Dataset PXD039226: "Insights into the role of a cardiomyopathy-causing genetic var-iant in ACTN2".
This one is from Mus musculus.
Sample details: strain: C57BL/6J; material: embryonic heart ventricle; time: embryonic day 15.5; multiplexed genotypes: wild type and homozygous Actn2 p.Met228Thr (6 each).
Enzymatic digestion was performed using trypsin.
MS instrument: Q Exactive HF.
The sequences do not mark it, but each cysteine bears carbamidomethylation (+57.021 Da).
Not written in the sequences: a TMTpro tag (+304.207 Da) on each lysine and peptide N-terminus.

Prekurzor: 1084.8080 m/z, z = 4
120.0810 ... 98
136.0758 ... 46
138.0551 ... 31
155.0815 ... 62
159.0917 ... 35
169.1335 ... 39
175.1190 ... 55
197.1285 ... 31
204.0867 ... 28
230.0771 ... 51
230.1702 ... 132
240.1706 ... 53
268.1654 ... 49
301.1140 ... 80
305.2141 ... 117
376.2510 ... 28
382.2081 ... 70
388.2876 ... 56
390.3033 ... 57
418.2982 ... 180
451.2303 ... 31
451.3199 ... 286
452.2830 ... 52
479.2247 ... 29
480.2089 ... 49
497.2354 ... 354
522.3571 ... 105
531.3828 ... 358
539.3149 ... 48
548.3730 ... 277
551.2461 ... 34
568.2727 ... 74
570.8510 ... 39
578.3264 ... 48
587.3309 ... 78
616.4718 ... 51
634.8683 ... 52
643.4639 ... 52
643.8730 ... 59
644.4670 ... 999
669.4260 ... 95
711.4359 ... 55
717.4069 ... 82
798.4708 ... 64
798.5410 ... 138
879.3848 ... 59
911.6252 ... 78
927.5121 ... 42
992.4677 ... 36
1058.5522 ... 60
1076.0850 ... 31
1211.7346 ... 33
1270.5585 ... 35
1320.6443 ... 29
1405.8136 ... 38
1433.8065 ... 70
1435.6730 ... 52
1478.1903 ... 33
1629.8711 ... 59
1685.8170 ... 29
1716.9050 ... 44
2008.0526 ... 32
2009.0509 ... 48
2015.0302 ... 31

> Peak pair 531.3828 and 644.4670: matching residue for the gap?
Spacing 113.0842 -> leucine or isoleucine (L/I), residue mass 113.0841.

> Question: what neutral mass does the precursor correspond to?
The value is 4335.203 Da, the product of (m/z − 1.00728) and 4.

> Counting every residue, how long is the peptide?
Its length is 33 residues.

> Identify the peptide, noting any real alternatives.
ILIPGINDAVAPVTDEEHALYDHIDFDMEEFAK (prob. 99%)

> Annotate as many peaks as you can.
imm. F 120.0810, imm. Y 136.0758, int PG 155.0815, int PV-CO 169.1335, int PV 197.1285, int ND 230.0771, int IPG 268.1654, int NDA 301.1140, intact tag 305.2141, int PGIN 382.2081, a1 390.3033, b1 418.2982, int EHAL 451.2303, y1 451.3199, int PGIND 497.2354, y2 522.3571, b2 531.3828, int PGINDA 568.2727, a3 616.4718, b3 644.4670, y3 669.4260, y4 798.4708, b5 798.5410, b6 911.6252, y5 927.5121, y6 1058.5522, b9 1211.7346, y8 1320.6443, y9 1435.6730, y22^2+ 1478.1903, y11 1685.8170

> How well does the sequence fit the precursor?
Theory gives m/z 1084.8049; the error is then +2.8 ppm.

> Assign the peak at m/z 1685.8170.
Ion y11 is the peak at m/z 1685.8170: the last 11 residues (HIDFDMEEFAK), charge 1+.